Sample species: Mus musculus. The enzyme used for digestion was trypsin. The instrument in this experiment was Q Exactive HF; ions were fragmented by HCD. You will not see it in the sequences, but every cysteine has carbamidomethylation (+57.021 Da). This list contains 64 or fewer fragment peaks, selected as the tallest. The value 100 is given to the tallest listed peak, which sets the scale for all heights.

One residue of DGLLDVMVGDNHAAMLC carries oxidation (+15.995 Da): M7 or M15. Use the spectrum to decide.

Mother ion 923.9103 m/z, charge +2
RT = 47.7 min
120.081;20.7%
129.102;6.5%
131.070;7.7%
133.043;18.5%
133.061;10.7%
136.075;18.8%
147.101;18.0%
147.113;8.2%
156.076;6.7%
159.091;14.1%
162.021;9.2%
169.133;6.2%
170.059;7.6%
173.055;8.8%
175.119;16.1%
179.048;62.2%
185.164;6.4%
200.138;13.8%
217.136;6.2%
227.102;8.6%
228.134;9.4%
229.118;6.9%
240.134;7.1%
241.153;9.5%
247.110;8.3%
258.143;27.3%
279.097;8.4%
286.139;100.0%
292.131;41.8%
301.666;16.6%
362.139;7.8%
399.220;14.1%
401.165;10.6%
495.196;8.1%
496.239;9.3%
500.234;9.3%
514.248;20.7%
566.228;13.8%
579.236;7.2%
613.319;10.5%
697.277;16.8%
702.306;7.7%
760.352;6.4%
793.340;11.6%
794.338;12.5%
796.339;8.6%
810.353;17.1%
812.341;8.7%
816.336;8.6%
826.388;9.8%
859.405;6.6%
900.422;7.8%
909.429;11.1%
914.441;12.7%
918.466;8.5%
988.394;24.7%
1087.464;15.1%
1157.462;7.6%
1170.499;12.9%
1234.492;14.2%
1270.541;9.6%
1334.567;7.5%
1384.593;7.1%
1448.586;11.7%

The location is M7: DGLLDVM[Oxidation]VGDNHAAMLC. Supporting ion data: y6 at 702.306, y9 at 988.394 and y10 at 1087.464. Fit: M7, not M15.

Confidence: very high
Peak annotations: 133.043 imm C(cam); 173.055 b2; 179.048 y1; 229.118 int LD; 247.110 int VM[Oxidation]; 258.143 a3; 286.139 b3; 292.131 y2; 362.139 int DVM[Oxidation]; 399.220 b4; 496.239 b5-H2O; 514.248 b5; 613.319 b6; 702.306 y6; 760.352 b7; 988.394 y9; 1087.464 y10; 1170.499 y11-CH4SO; 1234.492 y11; 1384.593 y13-CH4SO; 1448.586 y13